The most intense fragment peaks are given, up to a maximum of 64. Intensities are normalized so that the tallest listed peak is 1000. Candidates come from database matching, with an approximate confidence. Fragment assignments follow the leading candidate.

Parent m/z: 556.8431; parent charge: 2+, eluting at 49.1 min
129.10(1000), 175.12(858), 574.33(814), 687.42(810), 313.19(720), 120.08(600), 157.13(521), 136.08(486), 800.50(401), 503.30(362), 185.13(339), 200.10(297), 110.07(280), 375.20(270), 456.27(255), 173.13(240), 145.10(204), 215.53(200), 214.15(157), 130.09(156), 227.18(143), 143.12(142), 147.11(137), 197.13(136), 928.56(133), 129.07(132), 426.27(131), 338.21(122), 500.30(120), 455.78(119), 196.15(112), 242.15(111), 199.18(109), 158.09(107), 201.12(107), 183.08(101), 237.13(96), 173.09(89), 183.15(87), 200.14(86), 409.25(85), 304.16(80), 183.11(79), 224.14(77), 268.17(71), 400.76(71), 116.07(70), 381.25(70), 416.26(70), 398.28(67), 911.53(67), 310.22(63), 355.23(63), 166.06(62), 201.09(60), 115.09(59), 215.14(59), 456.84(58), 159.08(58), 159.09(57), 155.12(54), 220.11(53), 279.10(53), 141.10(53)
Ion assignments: 175.12 -> y1 +R; 304.16 -> y2 +E; 375.20 -> y3 +A; 503.30 -> y4 +K; 574.33 -> y5 +A; 687.42 -> y6 +L; 800.50 -> y7 +L; 400.76 -> y7^2+; 928.56 -> y8 +Q; 500.30 -> y9^2+ +A; 185.13 -> b2 +LA; 313.19 -> b3 +Q; 426.27 -> b4 +L; 158.09 -> y1-NH3; 911.53 -> y8-NH3; 455.78 -> y8-H2O^2+; 456.27 -> y8-NH3^2+; 409.25 -> b4-NH3; 157.13 -> a2; 398.28 -> a4; 173.09 -> int AE-CO; 183.08 -> int AE-H2O; 199.18 -> int LL-CO; 200.10 -> int AQ; 200.14 -> int AK; 201.09 -> int AE; 214.15 -> int QL-CO; 227.18 -> int LL; 242.15 -> int QL; 355.23 -> int QLL
Hits:
* LAQLLAKAER, 99%
Elemental formula: C49H89N15O14
Precursor error: +0.3 ppm
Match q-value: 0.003
From protein: Caveolae-associated protein 3 (CAVIN3, Q969G5)
Organism: Homo sapiens
Observed mass: 1111.672 Da
Residues whose order the peaks leave open: none

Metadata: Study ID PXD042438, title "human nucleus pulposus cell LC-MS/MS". Organism: Homo sapiens. Experimental condition: material: nucleus pulposus cells; extract: co-immunoprecipitate, SDS-PAGE in-gel digest. Proteins were digested with trypsin. Acquired on Q Exactive with HCD.